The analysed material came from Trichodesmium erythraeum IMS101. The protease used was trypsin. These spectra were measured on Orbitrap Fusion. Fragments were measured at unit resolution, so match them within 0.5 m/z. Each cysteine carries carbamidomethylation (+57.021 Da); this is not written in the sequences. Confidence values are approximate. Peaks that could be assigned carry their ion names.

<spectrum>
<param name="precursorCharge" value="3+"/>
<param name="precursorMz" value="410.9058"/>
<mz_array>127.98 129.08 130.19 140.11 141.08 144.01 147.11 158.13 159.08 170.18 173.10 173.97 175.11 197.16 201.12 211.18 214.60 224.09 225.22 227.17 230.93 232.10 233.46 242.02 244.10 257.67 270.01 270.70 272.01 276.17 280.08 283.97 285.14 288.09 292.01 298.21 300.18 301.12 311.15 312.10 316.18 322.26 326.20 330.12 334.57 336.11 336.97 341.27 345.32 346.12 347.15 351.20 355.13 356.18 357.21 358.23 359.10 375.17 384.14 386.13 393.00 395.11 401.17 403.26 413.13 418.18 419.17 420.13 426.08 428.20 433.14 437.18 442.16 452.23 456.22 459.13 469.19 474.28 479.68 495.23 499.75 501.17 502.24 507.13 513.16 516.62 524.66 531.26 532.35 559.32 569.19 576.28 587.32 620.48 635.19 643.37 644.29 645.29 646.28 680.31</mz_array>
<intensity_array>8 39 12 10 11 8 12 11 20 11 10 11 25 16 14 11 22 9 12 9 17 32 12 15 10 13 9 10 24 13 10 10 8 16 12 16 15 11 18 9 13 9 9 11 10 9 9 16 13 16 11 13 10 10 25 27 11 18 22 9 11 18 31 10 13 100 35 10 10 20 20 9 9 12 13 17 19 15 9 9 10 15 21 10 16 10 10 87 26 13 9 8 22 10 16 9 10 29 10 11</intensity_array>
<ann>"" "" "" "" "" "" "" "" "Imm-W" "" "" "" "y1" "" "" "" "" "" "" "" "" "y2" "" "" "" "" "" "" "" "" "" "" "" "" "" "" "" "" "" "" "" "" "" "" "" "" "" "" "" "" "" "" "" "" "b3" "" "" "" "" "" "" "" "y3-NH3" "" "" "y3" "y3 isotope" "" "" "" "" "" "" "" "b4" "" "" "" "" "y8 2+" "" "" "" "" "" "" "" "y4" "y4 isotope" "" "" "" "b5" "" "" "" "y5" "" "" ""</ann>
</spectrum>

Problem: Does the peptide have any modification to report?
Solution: No, there is none to report.

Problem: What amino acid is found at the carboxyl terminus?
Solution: That is arginine (R).

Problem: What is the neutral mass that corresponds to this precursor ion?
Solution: 1229.696 Da, where the mass equals 3 times (m/z − 1.00728).

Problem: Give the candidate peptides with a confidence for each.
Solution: IKDVMILWGR (prob. 0.99)

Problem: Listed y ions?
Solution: y1, y2, y3, y4, y5 and y8.